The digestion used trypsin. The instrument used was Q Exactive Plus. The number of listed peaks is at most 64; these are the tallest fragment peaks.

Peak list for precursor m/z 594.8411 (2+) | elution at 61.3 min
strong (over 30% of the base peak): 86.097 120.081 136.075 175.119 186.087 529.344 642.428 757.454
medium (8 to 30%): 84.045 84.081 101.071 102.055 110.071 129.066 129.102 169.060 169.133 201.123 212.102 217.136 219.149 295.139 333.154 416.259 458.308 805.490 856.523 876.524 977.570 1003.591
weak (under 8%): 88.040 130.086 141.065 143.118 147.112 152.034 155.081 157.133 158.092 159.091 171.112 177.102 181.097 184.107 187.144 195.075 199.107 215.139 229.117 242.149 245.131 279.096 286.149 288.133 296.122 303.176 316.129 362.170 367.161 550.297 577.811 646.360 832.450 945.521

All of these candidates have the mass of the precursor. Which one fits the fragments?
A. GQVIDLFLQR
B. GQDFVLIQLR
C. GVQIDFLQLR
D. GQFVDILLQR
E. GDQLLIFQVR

The answer is D. Tally of matched b and y ions: 5 for A, 6 for B, 3 for C, 10 for D and 1 for E.

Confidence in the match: 0.99
Peaks accounted for: [(175.119, "y1"), (303.176, "y2"), (416.259, "y3"), (529.344, "y4"), (642.428, "y5"), (757.454, "y6"), (856.523, "y7"), (1003.591, "y8"), (186.087, "b2"), (333.154, "b3"), (286.149, "y2-NH3"), (169.060, "b2-NH3"), (316.129, "b3-NH3"), (158.092, "a2"), (201.123, "internal DI-CO"), (229.117, "internal DI"), (242.149, "internal LQ"), (362.170, "internal FVD"), (84.045, "immonium Q-NH3"), (86.097, "immonium L/I"), (88.040, "immonium D"), (101.071, "immonium Q"), (120.081, "immonium F")]